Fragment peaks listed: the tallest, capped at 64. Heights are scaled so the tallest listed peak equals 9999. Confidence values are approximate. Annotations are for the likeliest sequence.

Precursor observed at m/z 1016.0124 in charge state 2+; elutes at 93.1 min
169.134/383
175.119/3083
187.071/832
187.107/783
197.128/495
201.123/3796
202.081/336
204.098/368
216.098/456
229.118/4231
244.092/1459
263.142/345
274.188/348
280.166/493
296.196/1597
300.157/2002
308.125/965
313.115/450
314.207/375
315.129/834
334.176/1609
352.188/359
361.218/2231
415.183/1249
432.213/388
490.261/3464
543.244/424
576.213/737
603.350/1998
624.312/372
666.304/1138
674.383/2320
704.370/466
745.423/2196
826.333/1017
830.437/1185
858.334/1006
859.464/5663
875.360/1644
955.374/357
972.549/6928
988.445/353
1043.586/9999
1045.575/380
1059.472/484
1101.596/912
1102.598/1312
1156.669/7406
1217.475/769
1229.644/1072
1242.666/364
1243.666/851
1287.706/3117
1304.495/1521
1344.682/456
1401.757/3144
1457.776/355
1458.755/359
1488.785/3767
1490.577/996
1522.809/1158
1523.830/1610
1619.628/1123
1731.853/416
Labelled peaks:
175.119 → y1
187.071 → int AD
187.107 → int SV
201.123 → a2
202.081 → int SN
216.098 → int QS
229.118 → b2
244.092 → int DQ
274.188 → y2
300.157 → b3
315.129 → int ADQ
361.218 → y3
415.183 → b4
490.261 → y4
543.244 → b5
603.350 → y5
674.383 → y6
745.423 → y7
858.334 → b8-NH3
859.464 → y8
875.360 → b8
972.549 → y9
988.445 → b9
1043.586 → y10
1059.472 → b10
1156.669 → y11
1287.706 → y12
1401.757 → y13
1488.785 → y14
1731.853 → y16
Candidate: DLADQSNMLALNAAIESVR (secure, 99%)
Modified residues: none
Formula: C84H143N25O31S
Mass error: -0.0 ppm
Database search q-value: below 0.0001
Order taken from the database: D1-L2

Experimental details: Derived from Myxococcus xanthus DK 1622. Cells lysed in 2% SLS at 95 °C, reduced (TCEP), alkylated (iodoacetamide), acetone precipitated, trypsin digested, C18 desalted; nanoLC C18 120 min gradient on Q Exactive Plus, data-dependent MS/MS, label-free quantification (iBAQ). Sample details: strain: DK1622 derivative. Protease: trypsin.